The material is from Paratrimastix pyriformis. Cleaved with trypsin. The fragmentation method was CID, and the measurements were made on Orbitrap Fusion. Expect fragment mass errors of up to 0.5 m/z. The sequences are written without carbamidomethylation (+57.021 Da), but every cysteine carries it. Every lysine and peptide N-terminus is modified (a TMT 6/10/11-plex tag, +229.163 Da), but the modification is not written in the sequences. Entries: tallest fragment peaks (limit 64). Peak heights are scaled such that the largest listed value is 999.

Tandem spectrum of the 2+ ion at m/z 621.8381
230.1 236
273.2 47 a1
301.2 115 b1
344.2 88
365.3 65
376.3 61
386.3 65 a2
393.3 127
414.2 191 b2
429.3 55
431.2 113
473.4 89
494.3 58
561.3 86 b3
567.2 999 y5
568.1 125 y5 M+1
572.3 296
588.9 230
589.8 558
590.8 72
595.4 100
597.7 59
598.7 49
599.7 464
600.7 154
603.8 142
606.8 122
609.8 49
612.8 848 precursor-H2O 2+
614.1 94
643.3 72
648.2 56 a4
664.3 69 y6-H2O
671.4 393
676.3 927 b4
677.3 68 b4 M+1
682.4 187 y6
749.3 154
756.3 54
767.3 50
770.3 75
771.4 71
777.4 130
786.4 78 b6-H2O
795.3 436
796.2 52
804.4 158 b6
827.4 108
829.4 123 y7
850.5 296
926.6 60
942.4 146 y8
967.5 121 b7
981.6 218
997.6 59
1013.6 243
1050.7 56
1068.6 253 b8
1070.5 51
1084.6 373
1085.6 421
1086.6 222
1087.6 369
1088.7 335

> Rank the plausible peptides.
AIFDGAYTR
Conf.: 0.99